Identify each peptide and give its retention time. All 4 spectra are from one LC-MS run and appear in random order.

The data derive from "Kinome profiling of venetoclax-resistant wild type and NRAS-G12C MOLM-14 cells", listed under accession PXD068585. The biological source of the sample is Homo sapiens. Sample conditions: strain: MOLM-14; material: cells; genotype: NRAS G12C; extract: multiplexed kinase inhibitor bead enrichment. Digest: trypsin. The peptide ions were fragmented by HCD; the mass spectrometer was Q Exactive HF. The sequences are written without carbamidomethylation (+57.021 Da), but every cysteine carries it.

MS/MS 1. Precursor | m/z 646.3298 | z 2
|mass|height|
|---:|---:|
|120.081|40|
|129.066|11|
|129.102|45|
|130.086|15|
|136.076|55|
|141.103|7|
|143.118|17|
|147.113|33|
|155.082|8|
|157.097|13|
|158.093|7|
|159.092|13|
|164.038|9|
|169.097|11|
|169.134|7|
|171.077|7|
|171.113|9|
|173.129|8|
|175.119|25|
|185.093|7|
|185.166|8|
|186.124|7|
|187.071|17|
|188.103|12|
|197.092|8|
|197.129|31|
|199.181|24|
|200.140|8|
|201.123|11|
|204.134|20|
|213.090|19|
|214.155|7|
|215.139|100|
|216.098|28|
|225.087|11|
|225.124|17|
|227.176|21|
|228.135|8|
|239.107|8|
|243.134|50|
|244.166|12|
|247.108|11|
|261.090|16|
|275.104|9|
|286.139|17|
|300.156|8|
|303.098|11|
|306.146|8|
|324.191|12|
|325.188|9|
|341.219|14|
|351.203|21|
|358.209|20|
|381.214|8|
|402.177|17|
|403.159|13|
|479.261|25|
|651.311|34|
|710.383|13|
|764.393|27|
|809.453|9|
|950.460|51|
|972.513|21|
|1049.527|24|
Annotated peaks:
- 147.11: y1 +K
- 204.13: y2 +G
- 351.20: y3 +F
- 479.26: y5 +GA
- 651.31: y7 +GD
- 764.39: y8 +L
- 950.46: y10 +GE
- 1049.53: y11 +V
- 243.13: b2 +EI
- 129.10: y1-H2O
- 130.09: y1-NH3
- 186.12: y2-H2O
- 225.12: b2-H2O
- 324.19: b3-H2O
- 381.21: b4-H2O
- 215.14: a2
- 129.07: int. GA
- 143.12: int. LG-CO
- 157.10: int. VG
- 171.11: int. LG
- 187.07: int. GE
- 286.14: int. VGE
- 300.16: int. GEL
- 120.08: immonium F
Candidates, best first:
- EIVGELGDGAFGK (confidence 0.99)
tR = 90.1 min

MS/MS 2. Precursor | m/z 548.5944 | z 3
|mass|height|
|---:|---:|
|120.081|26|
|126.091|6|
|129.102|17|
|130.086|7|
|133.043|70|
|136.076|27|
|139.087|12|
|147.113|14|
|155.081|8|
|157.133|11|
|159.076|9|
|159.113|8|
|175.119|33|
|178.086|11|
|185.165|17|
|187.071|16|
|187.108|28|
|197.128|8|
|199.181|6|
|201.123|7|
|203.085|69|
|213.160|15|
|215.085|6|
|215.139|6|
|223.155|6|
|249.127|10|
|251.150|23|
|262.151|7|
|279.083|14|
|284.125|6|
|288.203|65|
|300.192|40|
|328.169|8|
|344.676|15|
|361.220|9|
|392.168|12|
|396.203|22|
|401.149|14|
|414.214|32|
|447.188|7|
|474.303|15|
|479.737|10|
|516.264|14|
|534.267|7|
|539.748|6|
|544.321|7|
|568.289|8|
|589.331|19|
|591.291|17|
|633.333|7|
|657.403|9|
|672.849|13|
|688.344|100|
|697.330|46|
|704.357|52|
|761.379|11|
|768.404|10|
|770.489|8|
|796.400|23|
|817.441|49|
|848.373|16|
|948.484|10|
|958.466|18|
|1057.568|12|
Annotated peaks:
- 175.12: y1 +R
- 288.20: y2 +I
- 534.27: y4 +MD
- 591.29: y5 +G
- 688.34: y6 +P
- 344.68: y6^2+
- 848.37: y7 +C
- 251.15: b2 +HL
- 414.21: b3 +Y
- 568.29: b5 +PG
- 697.33: b6 +E
- 796.40: b7 +V
- 516.26: y4-H2O
- 396.20: b3-H2O
- 223.16: a2
- 768.40: a7
- 284.13: int. PGE
- 401.15: int. PGMD
- 447.19: int. YPGE
- 133.04: immonium C(cam)
- 136.08: immonium Y
Candidates, best first:
- HLYPGEVCPGMDIR (confidence 0.99)
tR = 79.1 min

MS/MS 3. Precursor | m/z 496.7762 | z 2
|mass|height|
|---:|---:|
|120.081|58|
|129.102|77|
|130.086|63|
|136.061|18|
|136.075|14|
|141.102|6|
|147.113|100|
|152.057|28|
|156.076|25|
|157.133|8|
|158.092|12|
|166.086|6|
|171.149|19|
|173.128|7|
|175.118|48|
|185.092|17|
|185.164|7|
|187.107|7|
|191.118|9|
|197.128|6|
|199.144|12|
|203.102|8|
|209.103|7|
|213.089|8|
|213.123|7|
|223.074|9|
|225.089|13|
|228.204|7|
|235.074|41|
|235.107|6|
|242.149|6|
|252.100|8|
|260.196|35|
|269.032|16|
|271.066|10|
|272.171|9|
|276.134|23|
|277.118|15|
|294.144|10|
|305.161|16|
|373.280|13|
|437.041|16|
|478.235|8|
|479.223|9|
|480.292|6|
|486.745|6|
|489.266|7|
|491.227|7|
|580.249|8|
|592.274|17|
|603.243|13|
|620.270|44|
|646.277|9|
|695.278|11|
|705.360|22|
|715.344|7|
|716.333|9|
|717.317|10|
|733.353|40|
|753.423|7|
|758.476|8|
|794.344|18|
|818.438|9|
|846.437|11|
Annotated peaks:
- 147.11: y1 +K
- 260.20: y2 +I
- 373.28: y3 +L
- 758.48: y6 +KQE
- 235.07: b2 +M(ox)S
- 491.23: b4 +KQ
- 620.27: b5 +E
- 733.35: b6 +L
- 846.44: b7 +I
- 129.10: y1-H2O
- 130.09: y1-NH3
- 603.24: b5-NH3
- 715.34: b6-H2O
- 716.33: b6-NH3
- 592.27: a5
- 705.36: a6
- 818.44: a7
Candidates, best first:
- M(ox)SKQELIK (confidence 0.99)
tR = 26.2 min

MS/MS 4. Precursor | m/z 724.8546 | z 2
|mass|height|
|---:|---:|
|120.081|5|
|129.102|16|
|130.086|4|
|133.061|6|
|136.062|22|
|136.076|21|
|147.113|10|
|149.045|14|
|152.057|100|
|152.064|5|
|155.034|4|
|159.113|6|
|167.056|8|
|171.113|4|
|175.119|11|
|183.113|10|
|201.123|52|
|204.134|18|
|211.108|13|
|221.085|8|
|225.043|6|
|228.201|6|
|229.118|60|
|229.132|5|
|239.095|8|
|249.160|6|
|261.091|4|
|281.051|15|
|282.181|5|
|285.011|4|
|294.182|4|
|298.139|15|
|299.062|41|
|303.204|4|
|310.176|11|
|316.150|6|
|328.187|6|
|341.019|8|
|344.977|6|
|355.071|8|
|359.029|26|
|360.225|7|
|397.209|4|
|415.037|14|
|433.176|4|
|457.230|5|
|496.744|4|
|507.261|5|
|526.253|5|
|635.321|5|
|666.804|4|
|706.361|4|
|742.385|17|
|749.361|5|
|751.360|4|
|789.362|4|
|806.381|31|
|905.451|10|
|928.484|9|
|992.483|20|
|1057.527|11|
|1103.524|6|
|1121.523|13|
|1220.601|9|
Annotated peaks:
- 147.11: y1 +K
- 204.13: y2 +G
- 303.20: y3 +V
- 360.23: y4 +G
- 507.26: y5 +M(ox)
- 635.32: y6 +Q
- 749.36: y7 +N
- 806.38: y8 +G
- 905.45: y9 +V
- 992.48: y10 +S
- 496.74: y10^2+
- 1121.52: y11 +E
- 1220.60: y12 +V
- 229.12: b2 +Q(deam)V
- 328.19: b3 +V
- 457.23: b4 +E
- 129.10: y1-H2O
- 130.09: y1-NH3
- 742.39: y8-CH4SO
- 789.36: y8-NH3
- 928.48: y10-CH4SO
- 1057.53: y11-CH4SO
- 1103.52: y11-H2O
- 211.11: b2-H2O
- 310.18: b3-H2O
- 526.25: b5-H2O
- 201.12: a2
- 298.14: int. VES-H2O
- 316.15: int. VES
Candidates, best first:
- Q(deam)VVESVGNQM(ox)GVGK (confidence 0.99)
tR = 44.3 min